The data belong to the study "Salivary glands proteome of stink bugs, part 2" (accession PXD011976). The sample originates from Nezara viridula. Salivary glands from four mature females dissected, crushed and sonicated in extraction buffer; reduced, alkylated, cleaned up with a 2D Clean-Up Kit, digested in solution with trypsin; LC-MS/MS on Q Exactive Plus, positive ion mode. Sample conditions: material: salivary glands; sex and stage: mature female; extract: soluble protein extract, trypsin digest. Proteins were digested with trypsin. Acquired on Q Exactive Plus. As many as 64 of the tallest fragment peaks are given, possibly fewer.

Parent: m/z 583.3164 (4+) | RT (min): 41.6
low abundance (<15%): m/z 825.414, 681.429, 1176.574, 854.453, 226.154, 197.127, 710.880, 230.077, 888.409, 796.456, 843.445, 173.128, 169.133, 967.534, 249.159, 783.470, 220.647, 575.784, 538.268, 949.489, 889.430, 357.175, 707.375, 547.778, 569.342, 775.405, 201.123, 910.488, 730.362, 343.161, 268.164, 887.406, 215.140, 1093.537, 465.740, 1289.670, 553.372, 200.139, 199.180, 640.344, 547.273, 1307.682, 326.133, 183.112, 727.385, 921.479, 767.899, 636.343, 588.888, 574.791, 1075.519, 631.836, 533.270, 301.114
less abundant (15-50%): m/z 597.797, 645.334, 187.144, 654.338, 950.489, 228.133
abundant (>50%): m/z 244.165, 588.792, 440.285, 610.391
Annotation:
169.133  int PV-CO
173.128  int IS-CO
183.112  int IS-H2O
187.144  int TL-CO
197.127  int PV
200.139  a2
201.123  int IS
215.140  int TL
220.647  y4 2+
226.154  y2-H2O
228.133  b2
230.077  int ND
244.165  y2
268.164  int GIP
301.114  int NDA
343.161  int LND
357.175  b6-NH3 2+
440.285  y4
465.740  b8 2+
538.268  b9-H2O 2+
547.273  b9 2+
553.372  y5
588.792  b10-H2O 2+
597.797  b10 2+
610.391  y6
645.334  b11-H2O 2+
654.338  b11 2+
681.429  y7
710.880  b12 2+
730.362  b6
767.899  b13 2+
796.456  y8
825.414  b14 2+
843.445  b7
910.488  y9
1075.519  b9-H2O
1093.537  b9
1176.574  b10-H2O
1289.670  b11-H2O
1307.682  b11
Candidate: LNVHEHISYTLLNDAGIPVPK
Confidence: confident
Chemical formula: C106H168N28O31 | Monoisotopic mass: 2329.2430 Da | Explained intensity: 80% | Bonds covered: 14 of 20 | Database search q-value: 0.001 | From protein: Succinate--CoA ligase [ADP-forming] subunit beta, mitochondrial (NEZAVI_LOCUS10557, A0A9P0HGM9) | Location: 40-60 | Observed mass: 2329.236 Da | Order taken from the database: L1-N2, V3-H6, P18-V19, P20-K21